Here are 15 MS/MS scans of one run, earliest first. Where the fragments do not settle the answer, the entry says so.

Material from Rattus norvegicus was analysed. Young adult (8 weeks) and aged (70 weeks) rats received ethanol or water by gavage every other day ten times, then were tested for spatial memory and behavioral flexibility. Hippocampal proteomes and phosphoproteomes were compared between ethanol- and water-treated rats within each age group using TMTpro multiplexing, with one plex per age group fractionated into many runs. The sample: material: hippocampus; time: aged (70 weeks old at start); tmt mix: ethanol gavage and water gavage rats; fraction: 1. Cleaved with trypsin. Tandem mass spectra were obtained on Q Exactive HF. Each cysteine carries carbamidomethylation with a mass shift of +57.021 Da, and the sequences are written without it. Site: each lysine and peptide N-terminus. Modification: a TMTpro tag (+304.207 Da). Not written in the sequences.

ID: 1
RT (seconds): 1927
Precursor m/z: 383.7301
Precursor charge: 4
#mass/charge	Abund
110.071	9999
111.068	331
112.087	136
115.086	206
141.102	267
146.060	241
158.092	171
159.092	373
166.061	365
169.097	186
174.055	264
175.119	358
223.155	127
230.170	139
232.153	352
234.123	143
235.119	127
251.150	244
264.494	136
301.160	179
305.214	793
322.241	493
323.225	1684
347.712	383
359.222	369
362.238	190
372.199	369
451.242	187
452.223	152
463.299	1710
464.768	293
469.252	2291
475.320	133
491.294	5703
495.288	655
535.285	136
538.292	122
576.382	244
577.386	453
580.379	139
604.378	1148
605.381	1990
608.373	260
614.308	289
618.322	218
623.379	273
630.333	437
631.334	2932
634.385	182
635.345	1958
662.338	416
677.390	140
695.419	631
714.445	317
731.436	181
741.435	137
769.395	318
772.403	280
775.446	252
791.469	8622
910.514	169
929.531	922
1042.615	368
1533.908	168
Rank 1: unidentified
Observed mass: 1530.891 Da

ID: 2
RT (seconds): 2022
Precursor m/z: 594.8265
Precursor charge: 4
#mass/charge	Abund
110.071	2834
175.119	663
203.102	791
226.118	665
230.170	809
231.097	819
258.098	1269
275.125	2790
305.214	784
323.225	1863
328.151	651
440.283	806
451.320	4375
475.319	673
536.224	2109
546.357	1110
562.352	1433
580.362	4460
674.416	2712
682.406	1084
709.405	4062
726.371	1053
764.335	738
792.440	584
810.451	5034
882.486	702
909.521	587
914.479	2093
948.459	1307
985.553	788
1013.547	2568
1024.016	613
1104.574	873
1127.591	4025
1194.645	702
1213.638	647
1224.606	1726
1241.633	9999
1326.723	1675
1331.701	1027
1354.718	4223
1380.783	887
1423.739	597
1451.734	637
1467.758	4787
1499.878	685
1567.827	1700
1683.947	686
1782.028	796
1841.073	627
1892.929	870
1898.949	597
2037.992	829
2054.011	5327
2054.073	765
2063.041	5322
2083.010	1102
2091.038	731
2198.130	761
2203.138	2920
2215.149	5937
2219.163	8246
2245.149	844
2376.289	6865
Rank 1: unassigned
Observed mass: 2375.277 Da

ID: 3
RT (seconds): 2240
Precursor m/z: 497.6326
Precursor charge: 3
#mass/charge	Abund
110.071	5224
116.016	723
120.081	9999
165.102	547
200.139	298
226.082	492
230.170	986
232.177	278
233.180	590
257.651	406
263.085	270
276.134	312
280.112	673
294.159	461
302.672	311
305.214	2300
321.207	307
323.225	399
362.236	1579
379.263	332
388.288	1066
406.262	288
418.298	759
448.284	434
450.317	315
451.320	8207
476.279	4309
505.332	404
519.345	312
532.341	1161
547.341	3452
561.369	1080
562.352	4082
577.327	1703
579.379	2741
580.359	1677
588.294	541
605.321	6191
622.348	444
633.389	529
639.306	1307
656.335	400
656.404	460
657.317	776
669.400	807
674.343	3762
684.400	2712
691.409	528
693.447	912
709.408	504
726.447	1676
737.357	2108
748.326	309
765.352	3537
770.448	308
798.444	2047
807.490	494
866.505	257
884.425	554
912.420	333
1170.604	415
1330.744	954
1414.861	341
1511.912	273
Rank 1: GIGHLEEK
Chance of being right: 0.85
Not ruled out: something unlisted, 0.15
Modifications: only the fixed ones; Molecular formula: C54[13C]14H113N13[15N]4O19; Calculated mass: 1489.8750 Da; Observed mass: 1489.876 Da
Identified fragments:
451.32,y1
110.07,immonium H
562.35,y2-H2O
305.21,cleaved tag
580.36,y2
362.24,b1
532.34,b3
669.40,b4
709.41,y3
Looks chimeric with: GNECFQK, charge 3, m/z 497.60; its peaks: b2 476.28, y2 579.38, b3 605.32, y3 726.45, b4 765.35, b5 912.42

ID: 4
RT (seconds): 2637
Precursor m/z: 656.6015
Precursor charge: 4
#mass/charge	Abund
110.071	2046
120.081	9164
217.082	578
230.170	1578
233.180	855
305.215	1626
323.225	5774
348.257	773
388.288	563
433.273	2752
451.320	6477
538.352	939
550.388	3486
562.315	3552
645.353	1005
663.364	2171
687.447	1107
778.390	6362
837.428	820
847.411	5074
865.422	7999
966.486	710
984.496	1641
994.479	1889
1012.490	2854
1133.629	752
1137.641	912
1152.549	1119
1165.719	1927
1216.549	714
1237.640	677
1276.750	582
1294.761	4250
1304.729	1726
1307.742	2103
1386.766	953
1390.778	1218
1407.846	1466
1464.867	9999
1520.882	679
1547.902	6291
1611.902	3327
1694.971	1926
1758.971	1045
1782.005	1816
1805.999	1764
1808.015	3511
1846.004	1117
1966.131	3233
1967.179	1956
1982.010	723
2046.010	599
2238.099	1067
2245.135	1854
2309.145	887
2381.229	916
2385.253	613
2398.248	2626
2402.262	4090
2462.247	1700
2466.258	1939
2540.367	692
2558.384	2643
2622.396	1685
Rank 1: unknown
Observed mass: 2622.377 Da

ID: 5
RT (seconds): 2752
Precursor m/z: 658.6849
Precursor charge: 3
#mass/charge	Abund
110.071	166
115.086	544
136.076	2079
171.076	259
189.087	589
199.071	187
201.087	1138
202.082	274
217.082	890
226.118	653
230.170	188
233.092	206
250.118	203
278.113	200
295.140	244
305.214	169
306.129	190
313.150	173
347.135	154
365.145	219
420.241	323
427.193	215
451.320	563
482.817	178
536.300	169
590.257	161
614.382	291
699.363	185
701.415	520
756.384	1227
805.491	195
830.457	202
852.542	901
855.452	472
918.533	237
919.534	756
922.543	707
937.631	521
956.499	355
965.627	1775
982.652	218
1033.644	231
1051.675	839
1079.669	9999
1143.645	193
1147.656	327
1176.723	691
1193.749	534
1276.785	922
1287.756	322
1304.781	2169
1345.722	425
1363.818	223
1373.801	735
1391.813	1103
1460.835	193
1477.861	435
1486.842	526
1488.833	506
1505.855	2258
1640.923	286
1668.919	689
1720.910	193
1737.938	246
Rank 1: DKLNPQSNYSEA
Chance of being right: 0.95
Not ruled out: none found
Modifications: only the fixed ones; Molecular formula: C73[13C]14H138N18[15N]4O29; Calculated mass: 1973.0351 Da; Protein's organism: Rattus norvegicus; Observed mass: 1973.033 Da
Identified fragments:
1079.67,b4
1505.86,b8
1304.78,b6
136.08,immonium Y
965.63,b3
201.09,y2-H2O
1391.81,b7
1276.79,a6
852.54,b2
217.08,int. SE
1051.68,a4
1373.80,b7-H2O
1176.72,b5
1668.92,b9
226.12,int. PQ
189.09,int. SE-CO
937.63,a3
1488.83,b8-NH3
1477.86,a8
420.24,b1
1287.76,b6-NH3
1640.92,a9
202.08,int. SN
1737.94,b10-H2O
295.14,int. PQS-H2O
1363.82,a7
365.15,int. SNY
427.19,int. NPQS
250.12,int. NY-CO
278.11,int. NY
306.13,y3
199.07,int. SE-H2O
313.15,int. PQS
305.21,cleaved tag
590.26,int. PQSNY
347.14,int. SNY-H2O

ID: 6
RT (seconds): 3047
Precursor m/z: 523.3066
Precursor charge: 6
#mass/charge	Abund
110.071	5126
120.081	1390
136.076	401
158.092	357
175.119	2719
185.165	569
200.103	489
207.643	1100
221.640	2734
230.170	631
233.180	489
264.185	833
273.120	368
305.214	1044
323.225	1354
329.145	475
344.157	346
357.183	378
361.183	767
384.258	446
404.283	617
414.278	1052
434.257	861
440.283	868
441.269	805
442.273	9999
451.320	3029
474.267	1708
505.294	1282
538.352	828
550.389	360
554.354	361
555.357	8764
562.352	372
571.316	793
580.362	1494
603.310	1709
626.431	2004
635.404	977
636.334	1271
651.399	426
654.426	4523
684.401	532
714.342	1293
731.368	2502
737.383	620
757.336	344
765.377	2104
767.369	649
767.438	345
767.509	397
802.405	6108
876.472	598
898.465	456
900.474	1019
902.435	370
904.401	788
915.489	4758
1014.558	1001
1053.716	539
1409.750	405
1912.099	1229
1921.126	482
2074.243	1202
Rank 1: not identified
Observed mass: 3133.796 Da

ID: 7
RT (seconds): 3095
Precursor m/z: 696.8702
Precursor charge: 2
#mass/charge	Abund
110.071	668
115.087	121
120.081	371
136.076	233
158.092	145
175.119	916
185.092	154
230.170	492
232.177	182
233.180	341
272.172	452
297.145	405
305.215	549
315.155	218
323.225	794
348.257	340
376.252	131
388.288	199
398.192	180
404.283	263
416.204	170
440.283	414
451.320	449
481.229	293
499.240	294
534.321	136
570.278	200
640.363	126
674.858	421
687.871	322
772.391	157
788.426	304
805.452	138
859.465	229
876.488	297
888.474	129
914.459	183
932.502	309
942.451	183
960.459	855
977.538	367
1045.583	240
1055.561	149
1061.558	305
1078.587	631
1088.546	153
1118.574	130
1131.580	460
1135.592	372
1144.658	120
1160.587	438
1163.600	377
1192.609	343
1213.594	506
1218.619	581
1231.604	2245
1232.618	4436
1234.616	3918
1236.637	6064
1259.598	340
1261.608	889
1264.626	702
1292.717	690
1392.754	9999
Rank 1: no reliable match
Observed mass: 1391.726 Da

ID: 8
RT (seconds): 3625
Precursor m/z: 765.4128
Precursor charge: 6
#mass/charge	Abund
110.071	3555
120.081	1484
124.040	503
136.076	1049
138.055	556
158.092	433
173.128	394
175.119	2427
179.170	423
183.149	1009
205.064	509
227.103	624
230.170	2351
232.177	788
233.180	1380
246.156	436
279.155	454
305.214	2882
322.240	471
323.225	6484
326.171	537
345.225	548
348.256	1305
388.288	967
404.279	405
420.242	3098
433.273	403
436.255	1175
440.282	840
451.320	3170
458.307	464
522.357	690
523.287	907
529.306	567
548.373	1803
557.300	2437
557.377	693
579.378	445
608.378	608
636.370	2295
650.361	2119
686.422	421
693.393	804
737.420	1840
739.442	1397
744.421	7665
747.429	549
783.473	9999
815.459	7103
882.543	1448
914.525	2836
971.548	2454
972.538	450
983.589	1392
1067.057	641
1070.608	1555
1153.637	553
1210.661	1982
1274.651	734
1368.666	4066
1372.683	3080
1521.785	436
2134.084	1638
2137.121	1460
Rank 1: no peptide assigned
Observed mass: 4586.433 Da

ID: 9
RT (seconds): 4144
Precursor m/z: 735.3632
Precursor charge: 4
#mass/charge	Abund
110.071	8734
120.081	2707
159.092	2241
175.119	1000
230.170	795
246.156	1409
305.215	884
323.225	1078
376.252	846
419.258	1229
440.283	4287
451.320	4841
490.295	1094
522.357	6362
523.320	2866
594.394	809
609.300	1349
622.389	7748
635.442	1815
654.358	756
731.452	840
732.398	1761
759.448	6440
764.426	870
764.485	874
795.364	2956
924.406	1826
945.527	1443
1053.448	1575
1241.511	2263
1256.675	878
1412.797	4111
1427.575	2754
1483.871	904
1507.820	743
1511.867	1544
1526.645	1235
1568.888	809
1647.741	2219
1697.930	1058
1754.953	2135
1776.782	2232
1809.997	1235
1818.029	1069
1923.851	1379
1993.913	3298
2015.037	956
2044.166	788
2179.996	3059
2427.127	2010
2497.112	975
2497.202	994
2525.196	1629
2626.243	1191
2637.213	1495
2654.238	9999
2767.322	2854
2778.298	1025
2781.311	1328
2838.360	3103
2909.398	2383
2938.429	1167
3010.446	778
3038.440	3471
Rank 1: unidentified
Observed mass: 2937.424 Da

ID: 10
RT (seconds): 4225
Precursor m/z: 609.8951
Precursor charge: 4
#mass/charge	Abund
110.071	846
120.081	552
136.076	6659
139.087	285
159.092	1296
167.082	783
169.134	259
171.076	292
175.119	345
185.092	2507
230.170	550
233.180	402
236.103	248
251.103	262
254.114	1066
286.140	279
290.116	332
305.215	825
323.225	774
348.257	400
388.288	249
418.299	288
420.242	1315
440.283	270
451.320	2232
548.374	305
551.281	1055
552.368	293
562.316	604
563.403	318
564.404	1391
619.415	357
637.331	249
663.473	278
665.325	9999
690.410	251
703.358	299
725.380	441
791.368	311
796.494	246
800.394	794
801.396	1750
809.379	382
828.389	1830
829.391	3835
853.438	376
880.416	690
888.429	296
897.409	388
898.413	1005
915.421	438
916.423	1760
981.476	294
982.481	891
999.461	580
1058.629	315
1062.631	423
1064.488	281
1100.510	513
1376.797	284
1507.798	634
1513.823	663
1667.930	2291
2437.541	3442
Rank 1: no reliable match
Observed mass: 2435.551 Da

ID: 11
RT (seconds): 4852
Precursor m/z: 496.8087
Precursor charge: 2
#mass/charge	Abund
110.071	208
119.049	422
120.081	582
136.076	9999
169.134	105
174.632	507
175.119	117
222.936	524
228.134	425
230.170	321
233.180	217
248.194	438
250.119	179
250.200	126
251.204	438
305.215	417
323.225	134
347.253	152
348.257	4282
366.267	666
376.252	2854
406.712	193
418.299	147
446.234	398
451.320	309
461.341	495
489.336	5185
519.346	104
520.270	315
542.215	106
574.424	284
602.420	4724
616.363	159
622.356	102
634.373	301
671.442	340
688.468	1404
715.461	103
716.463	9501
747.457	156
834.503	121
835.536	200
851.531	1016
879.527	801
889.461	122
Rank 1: no confident match
Observed mass: 991.603 Da

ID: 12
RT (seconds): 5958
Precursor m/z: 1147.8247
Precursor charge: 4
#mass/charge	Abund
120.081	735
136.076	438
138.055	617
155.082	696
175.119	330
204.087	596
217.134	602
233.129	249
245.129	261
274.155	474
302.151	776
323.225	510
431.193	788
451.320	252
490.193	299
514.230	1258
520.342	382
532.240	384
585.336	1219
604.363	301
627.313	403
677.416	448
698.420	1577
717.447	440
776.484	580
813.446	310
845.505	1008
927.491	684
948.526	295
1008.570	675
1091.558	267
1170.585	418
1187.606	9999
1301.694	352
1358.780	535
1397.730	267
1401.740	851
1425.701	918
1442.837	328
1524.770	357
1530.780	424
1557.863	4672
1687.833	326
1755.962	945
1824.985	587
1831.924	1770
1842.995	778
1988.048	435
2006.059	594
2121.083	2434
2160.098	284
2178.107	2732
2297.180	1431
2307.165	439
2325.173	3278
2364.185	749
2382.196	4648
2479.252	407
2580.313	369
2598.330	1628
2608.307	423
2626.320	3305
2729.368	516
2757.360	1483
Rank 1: no reliable match
Observed mass: 4587.270 Da

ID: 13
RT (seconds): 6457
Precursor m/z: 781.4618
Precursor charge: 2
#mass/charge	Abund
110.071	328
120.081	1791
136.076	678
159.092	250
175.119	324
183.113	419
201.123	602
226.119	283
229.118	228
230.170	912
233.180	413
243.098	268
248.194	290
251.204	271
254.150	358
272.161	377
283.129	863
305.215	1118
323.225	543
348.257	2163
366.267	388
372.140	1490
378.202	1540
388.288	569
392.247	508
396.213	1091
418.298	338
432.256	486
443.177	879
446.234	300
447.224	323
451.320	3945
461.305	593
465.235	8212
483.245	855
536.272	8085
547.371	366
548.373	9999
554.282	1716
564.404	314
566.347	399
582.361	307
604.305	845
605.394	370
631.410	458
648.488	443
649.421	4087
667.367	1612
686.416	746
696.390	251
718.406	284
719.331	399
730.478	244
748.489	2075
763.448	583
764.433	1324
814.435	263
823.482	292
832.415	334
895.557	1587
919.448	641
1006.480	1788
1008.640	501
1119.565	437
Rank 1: not identified
Observed mass: 1560.909 Da

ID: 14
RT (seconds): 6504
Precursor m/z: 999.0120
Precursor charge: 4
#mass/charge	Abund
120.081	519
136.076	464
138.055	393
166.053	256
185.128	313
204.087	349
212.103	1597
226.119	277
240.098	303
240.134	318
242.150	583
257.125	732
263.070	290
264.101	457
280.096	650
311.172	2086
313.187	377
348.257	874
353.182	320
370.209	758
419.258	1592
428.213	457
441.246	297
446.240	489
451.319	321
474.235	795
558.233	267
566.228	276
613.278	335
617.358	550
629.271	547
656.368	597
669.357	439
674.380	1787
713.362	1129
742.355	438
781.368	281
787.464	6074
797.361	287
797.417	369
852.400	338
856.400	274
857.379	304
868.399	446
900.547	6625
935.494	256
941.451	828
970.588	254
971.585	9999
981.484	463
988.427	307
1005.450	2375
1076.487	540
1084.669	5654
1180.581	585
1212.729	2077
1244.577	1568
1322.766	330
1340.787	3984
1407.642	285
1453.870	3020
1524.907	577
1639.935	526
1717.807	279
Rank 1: unknown
Observed mass: 3992.019 Da

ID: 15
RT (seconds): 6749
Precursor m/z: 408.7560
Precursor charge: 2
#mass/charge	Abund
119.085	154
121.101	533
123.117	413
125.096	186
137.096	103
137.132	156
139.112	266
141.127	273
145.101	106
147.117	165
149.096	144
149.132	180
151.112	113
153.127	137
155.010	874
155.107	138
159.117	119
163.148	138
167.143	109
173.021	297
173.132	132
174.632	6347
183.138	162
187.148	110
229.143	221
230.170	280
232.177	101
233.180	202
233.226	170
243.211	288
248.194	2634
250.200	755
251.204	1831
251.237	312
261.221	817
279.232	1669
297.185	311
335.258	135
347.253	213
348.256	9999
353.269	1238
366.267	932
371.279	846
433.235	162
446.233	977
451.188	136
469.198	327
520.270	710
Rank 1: no confident match
Observed mass: 815.497 Da